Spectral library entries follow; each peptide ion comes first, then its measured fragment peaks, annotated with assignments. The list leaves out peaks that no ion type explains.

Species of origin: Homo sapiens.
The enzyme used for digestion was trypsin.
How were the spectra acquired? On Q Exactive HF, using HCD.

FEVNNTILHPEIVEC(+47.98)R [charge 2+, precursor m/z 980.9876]
175.120[100.0] = y1
249.125[10.4] = a2
277.120[30.8] = b2
326.114[67.0] = y2
437.146[89.0] = y3-H2O
455.151[15.1] = y3
554.226[67.4] = y4
667.310[22.2] = y5
687.315[8.6] = b6-H2O
801.392[8.3] = b7-NH3
893.409[74.8] = y7
914.460[7.4] = b8-NH3
931.486[9.4] = b8
972.474[9.1] = prec-NH3²⁺
1012.457[11.6] = y8-H2O
1030.475[25.6] = y8
1040.558[10.9] = a9
1051.529[9.2] = b9-NH3
1068.550[33.1] = b9
1143.563[20.2] = y9
1256.641[14.9] = y10
1294.650[14.2] = b11
Posterior probability: 90%